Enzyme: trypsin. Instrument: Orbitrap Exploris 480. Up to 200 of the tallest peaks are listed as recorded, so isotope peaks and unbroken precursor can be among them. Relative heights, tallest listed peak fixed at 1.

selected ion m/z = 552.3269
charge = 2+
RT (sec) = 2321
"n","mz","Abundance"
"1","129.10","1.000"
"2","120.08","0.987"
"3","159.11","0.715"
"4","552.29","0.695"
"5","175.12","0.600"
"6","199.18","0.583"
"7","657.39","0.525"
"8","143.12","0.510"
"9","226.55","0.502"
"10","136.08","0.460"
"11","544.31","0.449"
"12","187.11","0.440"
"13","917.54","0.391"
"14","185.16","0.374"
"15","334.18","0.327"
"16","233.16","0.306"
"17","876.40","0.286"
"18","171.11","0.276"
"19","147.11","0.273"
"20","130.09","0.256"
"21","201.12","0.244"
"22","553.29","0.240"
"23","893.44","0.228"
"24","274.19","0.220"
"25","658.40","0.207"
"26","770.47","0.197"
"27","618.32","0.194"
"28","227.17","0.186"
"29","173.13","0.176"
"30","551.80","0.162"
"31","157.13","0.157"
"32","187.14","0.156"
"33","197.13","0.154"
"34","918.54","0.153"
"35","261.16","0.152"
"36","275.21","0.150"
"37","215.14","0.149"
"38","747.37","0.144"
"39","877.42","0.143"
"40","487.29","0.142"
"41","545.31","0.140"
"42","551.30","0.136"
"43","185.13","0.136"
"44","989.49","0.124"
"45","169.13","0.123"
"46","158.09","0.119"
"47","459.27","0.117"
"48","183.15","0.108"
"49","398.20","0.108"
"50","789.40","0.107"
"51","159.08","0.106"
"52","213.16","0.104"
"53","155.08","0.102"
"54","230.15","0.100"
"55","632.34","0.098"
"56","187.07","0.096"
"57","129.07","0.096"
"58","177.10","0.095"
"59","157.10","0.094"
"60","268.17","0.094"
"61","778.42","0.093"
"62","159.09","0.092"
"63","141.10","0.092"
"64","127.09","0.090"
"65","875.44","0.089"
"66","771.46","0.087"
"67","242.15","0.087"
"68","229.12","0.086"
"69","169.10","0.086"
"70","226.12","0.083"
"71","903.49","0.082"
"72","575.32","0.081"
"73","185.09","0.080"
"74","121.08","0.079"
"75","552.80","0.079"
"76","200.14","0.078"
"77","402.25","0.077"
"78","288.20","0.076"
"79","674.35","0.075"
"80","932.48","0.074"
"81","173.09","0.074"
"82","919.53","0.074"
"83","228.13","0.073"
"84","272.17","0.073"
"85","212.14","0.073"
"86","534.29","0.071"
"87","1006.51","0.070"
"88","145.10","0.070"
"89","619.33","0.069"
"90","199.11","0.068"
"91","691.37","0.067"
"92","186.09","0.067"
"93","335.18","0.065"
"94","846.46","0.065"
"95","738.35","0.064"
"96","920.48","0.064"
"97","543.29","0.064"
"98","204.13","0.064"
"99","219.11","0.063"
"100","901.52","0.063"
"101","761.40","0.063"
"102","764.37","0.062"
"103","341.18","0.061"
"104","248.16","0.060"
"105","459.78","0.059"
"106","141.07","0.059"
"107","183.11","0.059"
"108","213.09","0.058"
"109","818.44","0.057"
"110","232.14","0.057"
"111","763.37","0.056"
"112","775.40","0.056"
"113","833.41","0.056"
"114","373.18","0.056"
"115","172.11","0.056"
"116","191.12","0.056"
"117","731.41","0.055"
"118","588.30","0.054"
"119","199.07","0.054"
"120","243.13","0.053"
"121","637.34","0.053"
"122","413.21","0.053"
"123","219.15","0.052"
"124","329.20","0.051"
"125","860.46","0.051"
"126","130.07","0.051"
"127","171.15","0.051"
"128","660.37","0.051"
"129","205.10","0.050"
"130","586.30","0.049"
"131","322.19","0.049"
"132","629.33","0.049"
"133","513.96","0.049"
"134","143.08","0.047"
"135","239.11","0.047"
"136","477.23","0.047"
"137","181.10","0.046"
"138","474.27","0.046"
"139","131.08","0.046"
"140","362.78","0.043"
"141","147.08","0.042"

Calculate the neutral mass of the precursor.
1102.639 Da, obtained as 2 × (m/z − 1.00728).

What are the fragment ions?
  147.11 y1+ +K
  275.21 y2+ +K
  487.29 y4+ +PD
  544.31 y5+ +G
  657.39 y6+ +I
  329.20 y6++
  770.47 y7+ +I
  917.54 y8+ +F
  459.27 y8++
  187.11 b2+ +SV
  334.18 b3+ +F
  129.10 y1-H2O+
  130.09 y1-NH3+
  169.10 b2-H2O+
  159.11 a2+
  268.17 int IGP
  341.18 int PDK
  398.20 int GPDK
  120.08 F immonium
  121.08 F immonium isotope
  335.18 b3+ isotope
  459.78 y8++ isotope
  545.31 y5+ isotope
  658.40 y6+ isotope
  918.54 y8+ isotope

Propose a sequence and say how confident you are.
1) SVFIIGPDKK 99%